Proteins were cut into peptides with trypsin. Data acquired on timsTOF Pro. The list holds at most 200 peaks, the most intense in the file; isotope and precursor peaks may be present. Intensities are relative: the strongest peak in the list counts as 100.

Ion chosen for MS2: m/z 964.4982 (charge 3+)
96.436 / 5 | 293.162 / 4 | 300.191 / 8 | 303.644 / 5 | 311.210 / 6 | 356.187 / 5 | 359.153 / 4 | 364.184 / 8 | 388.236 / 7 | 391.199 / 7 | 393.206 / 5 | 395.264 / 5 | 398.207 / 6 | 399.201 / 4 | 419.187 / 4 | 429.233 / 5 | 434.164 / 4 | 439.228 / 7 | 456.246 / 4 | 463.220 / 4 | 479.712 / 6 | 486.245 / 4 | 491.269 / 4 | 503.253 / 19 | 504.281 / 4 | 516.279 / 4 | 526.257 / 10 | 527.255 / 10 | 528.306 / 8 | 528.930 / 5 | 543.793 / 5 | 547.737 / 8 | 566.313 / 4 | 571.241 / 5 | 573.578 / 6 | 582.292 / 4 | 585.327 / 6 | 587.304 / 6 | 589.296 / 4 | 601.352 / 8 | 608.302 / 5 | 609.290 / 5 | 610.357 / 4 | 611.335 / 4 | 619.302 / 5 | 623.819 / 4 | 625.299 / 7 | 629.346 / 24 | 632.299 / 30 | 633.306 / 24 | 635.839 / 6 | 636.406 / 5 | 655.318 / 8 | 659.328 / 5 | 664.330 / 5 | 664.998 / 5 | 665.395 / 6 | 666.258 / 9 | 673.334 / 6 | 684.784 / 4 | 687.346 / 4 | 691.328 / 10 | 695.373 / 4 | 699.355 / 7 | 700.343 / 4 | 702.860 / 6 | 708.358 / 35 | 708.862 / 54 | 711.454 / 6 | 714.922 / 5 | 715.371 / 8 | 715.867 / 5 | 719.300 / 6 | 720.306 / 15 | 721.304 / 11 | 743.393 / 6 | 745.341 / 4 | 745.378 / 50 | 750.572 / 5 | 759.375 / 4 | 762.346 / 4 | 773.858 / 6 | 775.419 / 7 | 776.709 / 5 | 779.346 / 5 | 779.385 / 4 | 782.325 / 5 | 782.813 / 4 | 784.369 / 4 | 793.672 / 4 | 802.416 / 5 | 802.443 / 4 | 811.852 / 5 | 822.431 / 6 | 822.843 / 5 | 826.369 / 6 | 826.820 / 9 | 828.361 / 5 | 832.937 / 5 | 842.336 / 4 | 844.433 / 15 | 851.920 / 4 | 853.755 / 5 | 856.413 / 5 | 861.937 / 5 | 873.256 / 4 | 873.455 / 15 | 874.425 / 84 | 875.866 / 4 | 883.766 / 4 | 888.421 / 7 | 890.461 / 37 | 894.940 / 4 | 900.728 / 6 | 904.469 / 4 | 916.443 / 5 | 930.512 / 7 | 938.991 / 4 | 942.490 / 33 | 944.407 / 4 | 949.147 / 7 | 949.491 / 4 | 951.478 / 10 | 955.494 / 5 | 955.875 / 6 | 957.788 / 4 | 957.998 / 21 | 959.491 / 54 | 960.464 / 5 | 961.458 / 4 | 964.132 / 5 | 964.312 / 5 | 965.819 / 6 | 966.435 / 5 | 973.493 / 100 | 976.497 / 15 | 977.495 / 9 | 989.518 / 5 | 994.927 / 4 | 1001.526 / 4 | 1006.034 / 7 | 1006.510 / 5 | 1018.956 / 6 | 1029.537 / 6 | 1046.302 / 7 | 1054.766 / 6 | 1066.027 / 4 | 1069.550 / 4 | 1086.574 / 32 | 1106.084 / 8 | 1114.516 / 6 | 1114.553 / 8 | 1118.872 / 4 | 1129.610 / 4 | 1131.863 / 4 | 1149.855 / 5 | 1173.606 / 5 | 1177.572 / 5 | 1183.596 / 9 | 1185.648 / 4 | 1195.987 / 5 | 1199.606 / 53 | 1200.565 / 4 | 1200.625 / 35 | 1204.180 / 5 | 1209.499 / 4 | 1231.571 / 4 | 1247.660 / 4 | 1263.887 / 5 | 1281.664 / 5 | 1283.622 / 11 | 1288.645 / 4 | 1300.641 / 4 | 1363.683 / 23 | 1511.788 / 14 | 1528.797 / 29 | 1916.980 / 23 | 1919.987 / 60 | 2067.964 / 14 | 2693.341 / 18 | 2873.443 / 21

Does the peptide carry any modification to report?
Negative.

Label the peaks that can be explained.
m/z 503.253: y4
m/z 632.299: y5
m/z 745.378: y6
m/z 874.425: y7
m/z 973.493: y8
m/z 1086.574: y9
m/z 543.793: y9^2+
m/z 1200.625: y10
m/z 1363.683: y11
m/z 957.998: y16^2+
m/z 2693.341: y23
m/z 300.191: b3
m/z 528.306: b5
m/z 629.346: b6
m/z 743.393: b7
m/z 890.461: b8
m/z 1173.606: b11
m/z 1528.797: b14
m/z 856.413: y7-H2O
m/z 1069.550: y9-NH3
m/z 1183.596: y10-NH3
m/z 673.334: y11-H2O^2+
m/z 395.264: b4-H2O
m/z 611.335: b6-H2O
m/z 959.491: b9-H2O
m/z 960.464: b9-NH3
m/z 601.352: a6
m/z 391.199: internal LYN
m/z 429.233: internal VTLD
m/z 439.228: internal PVNQ
m/z 456.246: internal NIVE
m/z 504.281: internal LYNI
m/z 715.371: internal PVNQLY
m/z 633.306: y5 iso1

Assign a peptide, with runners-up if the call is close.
{"VVTLDTNFSPVNQLYNIVELEDVNR": "secure"}

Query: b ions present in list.
b3, b5, b6, b7, b8, b11 and b14.

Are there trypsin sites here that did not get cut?
There are none.

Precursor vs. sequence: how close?
Compared with the calculated m/z (964.4977), the error amounts to +0.5 ppm.

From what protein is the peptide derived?
Alpha-2-macroglobulin-like isoform X1 (LOC106599898, A0ABM3E324, Salmo salar), residues 146 to 170; the same sequence is also encoded elsewhere (other genes: 1).